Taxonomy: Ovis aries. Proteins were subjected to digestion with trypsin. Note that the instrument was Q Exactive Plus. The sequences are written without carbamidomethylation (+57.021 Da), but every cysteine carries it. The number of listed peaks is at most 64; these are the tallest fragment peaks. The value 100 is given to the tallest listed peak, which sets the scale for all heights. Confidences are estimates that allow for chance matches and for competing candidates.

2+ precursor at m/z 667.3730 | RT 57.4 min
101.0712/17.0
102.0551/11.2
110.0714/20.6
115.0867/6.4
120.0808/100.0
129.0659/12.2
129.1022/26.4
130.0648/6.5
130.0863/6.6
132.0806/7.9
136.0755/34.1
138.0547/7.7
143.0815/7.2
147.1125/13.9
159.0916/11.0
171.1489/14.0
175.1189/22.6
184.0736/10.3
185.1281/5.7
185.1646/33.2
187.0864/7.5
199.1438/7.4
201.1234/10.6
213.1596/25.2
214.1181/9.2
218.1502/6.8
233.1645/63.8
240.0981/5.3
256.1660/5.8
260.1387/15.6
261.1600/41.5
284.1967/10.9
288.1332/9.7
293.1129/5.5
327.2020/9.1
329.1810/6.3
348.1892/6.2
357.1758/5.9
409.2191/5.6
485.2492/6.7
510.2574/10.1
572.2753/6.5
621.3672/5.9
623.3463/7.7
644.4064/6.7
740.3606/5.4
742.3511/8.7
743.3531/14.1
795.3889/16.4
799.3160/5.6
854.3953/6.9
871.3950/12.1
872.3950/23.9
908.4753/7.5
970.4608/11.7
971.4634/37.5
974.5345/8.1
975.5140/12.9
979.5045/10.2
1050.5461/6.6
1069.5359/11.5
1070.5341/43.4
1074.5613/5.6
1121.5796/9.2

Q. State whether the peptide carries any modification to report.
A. None.

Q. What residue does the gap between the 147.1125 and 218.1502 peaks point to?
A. They sit 71.0377 apart, and that matches alanine (A) (residue mass 71.0371).

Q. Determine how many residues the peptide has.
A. Length: 13 residues.

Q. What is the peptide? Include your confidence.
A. VLAAALGDLYEAK
Probability: 0.99

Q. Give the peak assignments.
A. 102.0551 imm E | 129.1022 y1-H2O | 130.0863 y1-NH3 | 136.0755 imm Y | 147.1125 y1 | 185.1646 a2 | 201.1234 y2-NH3 | 213.1596 b2 | 214.1181 int(AAA) | 218.1502 y2 | 256.1660 int(LAA) | 284.1967 b3 | 327.2020 int(LAAA) | 329.1810 y3-H2O | 357.1758 int(ALGD) | 510.2574 y4 | 623.3463 y5 | 795.3889 y7 | 908.4753 y8 | 979.5045 y9 | 1050.5461 y10 | 1121.5796 y11

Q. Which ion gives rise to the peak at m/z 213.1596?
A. m/z 213.1596 corresponds to b2, i.e. the first 2 residues (VL), charge 1+.

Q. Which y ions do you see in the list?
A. y1, y2, y4, y5, y7, y8, y9, y10 and y11.

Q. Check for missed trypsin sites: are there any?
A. No, none.